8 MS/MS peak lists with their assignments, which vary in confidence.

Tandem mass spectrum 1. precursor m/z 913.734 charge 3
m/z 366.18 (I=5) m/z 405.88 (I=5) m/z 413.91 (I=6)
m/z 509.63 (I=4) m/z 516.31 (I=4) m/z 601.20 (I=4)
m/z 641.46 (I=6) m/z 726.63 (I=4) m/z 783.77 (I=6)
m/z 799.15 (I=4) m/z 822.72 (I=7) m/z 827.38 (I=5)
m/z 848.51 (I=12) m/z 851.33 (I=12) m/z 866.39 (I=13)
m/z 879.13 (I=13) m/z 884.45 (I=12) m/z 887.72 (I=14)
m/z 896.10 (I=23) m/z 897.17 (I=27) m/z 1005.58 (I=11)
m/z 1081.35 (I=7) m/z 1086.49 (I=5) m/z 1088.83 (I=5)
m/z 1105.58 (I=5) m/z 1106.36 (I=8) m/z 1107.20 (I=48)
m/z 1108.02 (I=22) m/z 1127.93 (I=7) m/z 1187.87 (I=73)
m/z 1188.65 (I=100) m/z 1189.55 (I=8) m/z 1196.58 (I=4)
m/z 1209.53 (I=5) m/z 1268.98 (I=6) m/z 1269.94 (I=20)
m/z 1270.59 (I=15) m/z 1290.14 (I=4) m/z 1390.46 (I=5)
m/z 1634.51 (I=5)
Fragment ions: no ion series assigned
Candidate: no confident match

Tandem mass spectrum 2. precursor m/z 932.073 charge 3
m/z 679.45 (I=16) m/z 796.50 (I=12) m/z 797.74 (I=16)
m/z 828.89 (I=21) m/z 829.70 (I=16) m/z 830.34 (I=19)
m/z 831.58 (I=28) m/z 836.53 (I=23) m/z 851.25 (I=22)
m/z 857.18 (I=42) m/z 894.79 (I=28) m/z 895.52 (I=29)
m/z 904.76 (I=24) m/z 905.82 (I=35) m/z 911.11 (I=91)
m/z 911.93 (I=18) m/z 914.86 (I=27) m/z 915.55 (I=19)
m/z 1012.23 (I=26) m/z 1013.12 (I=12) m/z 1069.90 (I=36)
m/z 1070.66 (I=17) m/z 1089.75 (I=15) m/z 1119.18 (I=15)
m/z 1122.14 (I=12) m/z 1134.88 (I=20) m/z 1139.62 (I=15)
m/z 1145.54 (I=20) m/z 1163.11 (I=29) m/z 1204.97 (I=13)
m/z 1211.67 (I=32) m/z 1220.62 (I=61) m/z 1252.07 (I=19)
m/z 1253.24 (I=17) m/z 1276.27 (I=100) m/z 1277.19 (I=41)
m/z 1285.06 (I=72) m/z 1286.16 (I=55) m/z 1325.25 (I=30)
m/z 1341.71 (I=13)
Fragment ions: no ion series assigned
Candidate: not identified

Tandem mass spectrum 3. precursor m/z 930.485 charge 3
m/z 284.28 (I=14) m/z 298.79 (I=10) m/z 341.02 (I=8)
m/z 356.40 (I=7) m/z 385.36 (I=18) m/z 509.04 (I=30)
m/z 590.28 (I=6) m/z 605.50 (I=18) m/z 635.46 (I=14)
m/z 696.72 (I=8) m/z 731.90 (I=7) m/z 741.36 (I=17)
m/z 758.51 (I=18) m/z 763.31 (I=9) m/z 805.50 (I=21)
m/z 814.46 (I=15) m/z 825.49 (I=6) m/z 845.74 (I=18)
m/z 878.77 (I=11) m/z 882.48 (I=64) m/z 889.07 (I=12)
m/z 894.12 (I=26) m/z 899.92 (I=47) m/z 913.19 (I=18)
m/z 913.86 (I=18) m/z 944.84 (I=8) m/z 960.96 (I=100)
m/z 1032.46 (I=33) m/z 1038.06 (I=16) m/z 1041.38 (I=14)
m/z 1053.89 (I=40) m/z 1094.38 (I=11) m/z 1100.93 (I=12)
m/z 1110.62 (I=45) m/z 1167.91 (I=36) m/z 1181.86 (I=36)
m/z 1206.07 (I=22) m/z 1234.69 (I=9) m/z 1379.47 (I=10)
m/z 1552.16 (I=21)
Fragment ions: no ion series assigned
Candidate: no confident match

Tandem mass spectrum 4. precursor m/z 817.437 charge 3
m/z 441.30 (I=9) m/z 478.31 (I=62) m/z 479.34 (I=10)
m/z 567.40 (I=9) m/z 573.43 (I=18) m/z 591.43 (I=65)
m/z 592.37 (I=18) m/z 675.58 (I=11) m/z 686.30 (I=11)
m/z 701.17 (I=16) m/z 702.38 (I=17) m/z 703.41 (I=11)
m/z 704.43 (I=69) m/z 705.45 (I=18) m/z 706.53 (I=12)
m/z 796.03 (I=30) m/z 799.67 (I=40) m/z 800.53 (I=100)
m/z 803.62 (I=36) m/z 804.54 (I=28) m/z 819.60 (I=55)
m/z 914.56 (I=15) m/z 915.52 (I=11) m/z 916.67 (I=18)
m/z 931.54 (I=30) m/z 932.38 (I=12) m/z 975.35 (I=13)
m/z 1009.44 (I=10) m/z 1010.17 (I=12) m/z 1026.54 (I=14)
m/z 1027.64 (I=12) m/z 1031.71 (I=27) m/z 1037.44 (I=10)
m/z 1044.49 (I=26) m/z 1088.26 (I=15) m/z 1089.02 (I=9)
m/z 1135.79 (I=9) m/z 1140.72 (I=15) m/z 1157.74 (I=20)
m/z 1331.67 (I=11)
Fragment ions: no ion series assigned
Candidate: unknown

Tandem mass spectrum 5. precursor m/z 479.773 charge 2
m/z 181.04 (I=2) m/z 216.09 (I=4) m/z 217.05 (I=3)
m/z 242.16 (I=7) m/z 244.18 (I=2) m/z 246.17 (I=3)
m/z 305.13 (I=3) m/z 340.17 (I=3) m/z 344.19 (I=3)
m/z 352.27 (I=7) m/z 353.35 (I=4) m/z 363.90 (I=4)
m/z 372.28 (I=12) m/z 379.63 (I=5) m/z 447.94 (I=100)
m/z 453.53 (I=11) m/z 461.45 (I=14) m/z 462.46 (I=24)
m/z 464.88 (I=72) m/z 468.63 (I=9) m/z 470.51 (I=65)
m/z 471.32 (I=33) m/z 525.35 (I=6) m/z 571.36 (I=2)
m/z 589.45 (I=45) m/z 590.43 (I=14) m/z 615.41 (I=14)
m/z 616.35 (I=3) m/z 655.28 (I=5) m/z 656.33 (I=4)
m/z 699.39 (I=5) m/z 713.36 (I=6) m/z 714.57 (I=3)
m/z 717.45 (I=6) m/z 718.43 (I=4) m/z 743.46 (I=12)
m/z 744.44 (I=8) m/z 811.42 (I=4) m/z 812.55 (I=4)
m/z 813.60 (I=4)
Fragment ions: no ion series assigned
Candidate: unidentified

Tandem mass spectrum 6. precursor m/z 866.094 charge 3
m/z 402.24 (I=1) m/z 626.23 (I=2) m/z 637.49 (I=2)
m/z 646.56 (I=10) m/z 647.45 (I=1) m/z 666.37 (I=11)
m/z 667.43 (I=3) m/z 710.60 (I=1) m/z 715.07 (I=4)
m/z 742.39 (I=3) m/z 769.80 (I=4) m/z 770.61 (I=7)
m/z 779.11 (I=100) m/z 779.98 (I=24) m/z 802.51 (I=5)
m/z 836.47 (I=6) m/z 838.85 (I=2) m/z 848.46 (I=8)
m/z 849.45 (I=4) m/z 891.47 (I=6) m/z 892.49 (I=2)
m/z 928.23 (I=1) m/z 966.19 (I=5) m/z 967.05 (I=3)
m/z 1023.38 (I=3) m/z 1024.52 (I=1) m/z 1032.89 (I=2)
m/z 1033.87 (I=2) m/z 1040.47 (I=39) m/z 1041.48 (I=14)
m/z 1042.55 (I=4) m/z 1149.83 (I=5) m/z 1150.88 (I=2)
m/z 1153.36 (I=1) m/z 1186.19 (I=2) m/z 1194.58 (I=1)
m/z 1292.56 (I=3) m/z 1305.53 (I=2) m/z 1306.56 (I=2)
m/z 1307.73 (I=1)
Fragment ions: 779.11 -> y15(2+), 1040.47 -> b10, 1041.48 -> b10 M+1, 666.37 -> y5, 646.56 -> y12(2+), 836.47 -> y16(2+), 1149.83 -> y22(2+), 966.19 -> b20(2+), 667.43 -> y5 M+1, 1305.53 -> b13, 1306.56 -> b13 M+1
Candidate: NLAPHHASPDPPAPPASASDPHREK
Confidence: probable, 90%
Taxon: Homo sapiens

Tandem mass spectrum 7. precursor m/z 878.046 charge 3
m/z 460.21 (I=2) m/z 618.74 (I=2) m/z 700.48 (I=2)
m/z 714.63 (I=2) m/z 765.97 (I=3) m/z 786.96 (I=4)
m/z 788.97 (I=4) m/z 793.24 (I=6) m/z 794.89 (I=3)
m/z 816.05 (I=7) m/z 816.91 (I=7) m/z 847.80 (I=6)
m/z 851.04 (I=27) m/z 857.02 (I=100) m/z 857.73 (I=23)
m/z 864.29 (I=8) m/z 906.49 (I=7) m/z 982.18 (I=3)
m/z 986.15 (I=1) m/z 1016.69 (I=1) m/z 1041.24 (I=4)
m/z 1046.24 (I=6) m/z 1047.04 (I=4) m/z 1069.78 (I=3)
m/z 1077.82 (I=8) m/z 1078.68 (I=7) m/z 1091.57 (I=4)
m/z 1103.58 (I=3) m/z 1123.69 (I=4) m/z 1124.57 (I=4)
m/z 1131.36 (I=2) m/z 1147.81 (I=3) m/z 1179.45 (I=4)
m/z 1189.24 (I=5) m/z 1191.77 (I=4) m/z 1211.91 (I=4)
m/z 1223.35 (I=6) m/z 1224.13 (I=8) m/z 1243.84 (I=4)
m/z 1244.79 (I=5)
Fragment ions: no ion series assigned
Candidate: no confident match

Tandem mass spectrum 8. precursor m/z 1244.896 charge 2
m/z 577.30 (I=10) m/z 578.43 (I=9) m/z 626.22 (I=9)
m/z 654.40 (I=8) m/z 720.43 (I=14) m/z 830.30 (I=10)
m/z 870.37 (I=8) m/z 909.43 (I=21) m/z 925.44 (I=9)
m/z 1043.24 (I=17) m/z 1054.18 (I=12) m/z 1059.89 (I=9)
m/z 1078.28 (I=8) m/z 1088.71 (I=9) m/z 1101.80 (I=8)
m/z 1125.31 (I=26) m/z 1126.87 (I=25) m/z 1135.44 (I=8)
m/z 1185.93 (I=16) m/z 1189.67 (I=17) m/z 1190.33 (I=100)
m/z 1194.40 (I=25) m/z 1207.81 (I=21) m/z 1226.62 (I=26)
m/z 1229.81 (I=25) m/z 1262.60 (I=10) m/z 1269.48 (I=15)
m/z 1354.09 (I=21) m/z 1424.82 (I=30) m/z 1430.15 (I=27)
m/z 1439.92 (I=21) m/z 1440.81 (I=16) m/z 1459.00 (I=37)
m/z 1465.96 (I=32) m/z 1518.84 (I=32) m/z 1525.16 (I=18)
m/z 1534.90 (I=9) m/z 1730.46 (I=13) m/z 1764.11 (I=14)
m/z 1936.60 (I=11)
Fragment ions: no ion series assigned
Candidate: unassigned

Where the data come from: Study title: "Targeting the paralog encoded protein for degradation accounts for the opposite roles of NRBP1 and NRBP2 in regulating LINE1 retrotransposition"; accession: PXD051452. The sample was taken from Homo sapiens. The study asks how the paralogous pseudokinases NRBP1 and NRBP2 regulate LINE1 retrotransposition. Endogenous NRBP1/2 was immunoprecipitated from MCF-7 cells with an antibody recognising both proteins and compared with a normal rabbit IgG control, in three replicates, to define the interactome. Proteins were subjected to digestion with trypsin. Fragment m/z values are accurate only to about 0.5.